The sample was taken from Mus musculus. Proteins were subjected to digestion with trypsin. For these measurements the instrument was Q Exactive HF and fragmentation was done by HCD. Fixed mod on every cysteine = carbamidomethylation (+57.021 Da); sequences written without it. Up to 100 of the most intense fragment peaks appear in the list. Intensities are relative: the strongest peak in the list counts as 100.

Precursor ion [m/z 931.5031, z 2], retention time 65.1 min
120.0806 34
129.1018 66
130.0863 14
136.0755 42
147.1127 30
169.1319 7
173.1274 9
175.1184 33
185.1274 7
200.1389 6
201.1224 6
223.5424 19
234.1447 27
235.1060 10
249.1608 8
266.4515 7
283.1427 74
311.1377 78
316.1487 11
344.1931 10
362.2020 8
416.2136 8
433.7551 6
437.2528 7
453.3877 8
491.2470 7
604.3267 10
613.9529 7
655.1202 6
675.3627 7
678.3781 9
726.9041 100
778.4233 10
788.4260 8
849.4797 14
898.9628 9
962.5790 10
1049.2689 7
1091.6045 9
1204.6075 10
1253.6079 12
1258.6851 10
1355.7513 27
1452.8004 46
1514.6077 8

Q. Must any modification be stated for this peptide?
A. No, none.

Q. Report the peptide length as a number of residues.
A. The peptide has 16 residues.

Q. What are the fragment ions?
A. 147.1127 y1 +K | 234.1447 y2 +S | 362.2020 y3 +Q | 491.2470 y4 +E | 604.3267 y5 +L | 675.3627 y6 +A | 1355.7513 y12 | 678.3781 y12²⁺ | 1452.8004 y13 +P | 726.9041 y13²⁺ | 311.1377 b2 +YF | 1258.6851 b11 | 129.1018 y1-H2O | 130.0863 y1-NH3 | 344.1931 y3-H2O | 283.1427 a2 | 185.1274 internal-LA | 437.2528 internal-PPNK | 120.0806 immonium F | 136.0755 immonium Y

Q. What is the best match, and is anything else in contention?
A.
1) YFVPPNKDLLALEQSK (prob. 99%)

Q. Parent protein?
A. Pyruvate dehydrogenase phosphatase regulatory subunit, mitochondrial (Pdpr, Q7TSQ8), residues 483 to 498.

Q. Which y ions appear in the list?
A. y1, y2, y3, y4, y5, y6, y12 and y13.

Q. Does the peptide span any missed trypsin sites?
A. 1; cleavage was missed after K7.

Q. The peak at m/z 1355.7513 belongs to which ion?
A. m/z 1355.7513 = y12; the last 12 residues (PNKDLLALEQSK), charge 1+.